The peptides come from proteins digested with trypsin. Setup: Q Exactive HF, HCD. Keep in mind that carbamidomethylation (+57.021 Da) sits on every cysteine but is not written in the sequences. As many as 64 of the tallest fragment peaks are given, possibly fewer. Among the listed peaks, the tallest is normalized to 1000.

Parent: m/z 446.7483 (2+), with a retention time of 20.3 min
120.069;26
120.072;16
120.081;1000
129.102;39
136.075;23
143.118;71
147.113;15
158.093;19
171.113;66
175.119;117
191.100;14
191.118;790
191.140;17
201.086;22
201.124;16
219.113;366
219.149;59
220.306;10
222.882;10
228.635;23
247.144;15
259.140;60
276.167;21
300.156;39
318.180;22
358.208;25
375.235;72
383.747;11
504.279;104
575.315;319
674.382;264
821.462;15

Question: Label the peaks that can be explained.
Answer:
175.119 → y1 +R
276.167 → y2 +T
375.235 → y3 +V
504.279 → y4 +E
575.315 → y5 +A
674.382 → y6 +V
821.462 → y7 +F
219.113 → b2 +AF
318.180 → b3 +V
158.093 → y1-NH3
259.140 → y2-NH3
358.208 → y3-NH3
191.118 → a2
143.118 → internal VA-CO
171.113 → internal VA
201.086 → internal AE
201.124 → internal VT
219.149 → internal FV-CO
247.144 → internal FV
300.156 → internal VAE
120.081 → imm F

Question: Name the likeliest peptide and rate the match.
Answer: AFVAEVTR
ID confidence: 0.99

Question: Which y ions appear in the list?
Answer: y1, y2, y3, y4, y5, y6 and y7.